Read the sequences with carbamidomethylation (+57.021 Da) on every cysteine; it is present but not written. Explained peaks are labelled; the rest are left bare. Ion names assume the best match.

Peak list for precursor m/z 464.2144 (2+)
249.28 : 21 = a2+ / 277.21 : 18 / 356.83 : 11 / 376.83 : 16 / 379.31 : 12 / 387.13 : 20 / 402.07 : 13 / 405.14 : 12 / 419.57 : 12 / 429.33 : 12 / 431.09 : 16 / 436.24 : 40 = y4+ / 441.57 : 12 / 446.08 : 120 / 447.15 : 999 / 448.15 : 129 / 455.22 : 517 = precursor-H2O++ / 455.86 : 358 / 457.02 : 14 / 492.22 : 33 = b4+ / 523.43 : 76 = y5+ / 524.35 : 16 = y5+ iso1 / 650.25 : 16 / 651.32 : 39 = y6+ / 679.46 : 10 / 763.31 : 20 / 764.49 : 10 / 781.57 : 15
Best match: (fo)-FTQSGTMK
Reliability: high, 85%
Modified residues: formylation on the N-terminus
Chemical formula: C39H62N10O14S
Calculated mass: 926.4168 Da
Mass error: -2.7 ppm
Order taken from the database: F1-T2, G5-K8

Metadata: The origin of the sample is Homo sapiens. Conditions of this sample: strain: HEK293T; material: cells; genotype: transient expression of SFB-tagged CTCF; treatment: gamma-irradiation; dose: 10 Gy; extract: SFB tandem affinity pull-down (streptavidin, S-protein), in-gel trypsin digest. Proteins were cut into peptides with trypsin. Fragmentation was carried out by CID, with Orbitrap Fusion Lumos as the instrument. Fragments were measured at unit resolution, so match them within 0.5 m/z.